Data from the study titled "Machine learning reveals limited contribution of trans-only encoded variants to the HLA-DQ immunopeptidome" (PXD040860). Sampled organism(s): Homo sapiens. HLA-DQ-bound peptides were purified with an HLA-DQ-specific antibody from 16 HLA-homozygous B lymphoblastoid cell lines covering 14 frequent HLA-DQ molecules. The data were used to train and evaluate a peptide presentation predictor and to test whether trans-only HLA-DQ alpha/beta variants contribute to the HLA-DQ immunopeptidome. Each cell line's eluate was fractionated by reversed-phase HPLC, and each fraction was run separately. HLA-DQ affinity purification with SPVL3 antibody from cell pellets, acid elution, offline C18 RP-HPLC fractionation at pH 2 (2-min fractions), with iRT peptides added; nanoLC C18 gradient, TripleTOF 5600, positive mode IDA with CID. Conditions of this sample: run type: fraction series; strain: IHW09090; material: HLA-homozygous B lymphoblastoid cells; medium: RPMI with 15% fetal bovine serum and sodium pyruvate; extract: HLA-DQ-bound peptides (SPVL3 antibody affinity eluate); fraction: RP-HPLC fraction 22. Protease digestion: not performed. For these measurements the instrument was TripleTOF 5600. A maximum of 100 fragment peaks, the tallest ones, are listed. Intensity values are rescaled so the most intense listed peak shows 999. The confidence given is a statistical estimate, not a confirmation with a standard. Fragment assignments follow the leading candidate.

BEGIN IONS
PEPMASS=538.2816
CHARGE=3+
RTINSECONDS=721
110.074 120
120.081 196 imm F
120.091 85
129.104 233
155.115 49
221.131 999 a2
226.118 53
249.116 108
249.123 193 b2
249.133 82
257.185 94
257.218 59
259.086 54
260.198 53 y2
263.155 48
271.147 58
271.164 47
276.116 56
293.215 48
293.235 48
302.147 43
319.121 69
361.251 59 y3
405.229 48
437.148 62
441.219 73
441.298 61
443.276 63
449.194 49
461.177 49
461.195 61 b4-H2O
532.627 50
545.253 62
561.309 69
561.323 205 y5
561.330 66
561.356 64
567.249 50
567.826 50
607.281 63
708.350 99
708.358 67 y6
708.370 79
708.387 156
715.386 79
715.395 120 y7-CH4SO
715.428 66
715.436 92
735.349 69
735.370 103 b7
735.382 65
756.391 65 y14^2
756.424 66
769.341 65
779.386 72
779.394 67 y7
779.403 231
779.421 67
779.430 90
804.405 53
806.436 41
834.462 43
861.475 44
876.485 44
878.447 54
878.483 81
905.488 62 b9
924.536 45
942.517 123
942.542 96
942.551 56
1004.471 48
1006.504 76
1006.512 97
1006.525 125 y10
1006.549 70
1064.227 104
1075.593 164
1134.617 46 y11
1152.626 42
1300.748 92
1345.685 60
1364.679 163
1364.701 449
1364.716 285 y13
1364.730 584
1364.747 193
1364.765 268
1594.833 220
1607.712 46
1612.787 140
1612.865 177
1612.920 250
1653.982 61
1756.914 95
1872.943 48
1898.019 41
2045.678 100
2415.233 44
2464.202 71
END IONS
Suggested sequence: TFTEKGAVAM[+15.9949]AETLK
How sure: 99%
Competing matches: none close
Mods: oxidation on M10
Molecular formula: C70H117N17O24S
Theoretical neutral mass: 1611.8178 Da
Error: +3.2 ppm
Matched intensity: 25%
Bonds covered: 10 of 14
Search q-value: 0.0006
Source protein: Ran GTPase-activating protein 1 (RANGAP1, P46060)
Measured neutral mass: 1611.823 Da
Residues whose order the peaks leave open: T3-E4, G6-A7, A11-E12, L14-K15